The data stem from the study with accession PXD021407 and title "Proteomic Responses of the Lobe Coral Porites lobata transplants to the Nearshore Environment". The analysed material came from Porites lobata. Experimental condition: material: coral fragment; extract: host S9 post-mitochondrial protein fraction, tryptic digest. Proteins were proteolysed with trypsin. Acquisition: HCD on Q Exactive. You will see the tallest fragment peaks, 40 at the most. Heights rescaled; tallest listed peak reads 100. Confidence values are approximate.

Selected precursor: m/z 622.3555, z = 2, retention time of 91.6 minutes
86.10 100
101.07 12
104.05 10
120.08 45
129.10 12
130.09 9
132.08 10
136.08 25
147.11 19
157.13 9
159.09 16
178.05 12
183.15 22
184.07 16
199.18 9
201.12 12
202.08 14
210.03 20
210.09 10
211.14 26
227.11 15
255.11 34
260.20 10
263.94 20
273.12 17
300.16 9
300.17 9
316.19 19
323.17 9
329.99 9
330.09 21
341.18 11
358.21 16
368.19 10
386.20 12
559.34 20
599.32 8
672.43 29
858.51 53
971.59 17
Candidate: GGSALWIADLLK, 99%
Modifications: none | Formula: C58H94N14O16 | Matched intensity: 56% | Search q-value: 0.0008 | Measured neutral mass: 1242.696 Da | Stretches of unproven order: G1-S3, A8-L10
Peak assignments: 86.10 imm L/I, 858.51 y7+, 255.11 b4-H2O+, 672.43 y6+, 559.34 y5+, 147.11 y1+, 273.12 b4+, 971.59 y8+, 184.07 b3-H2O+, 159.09 imm W, 358.21 a5+, 202.08 b3+, 386.20 b5+, 129.10 y1-H2O+, 368.19 b5-H2O+, 260.20 y2+, 300.17 int(LW), 300.16 int(IAD), 130.09 y1-NH3+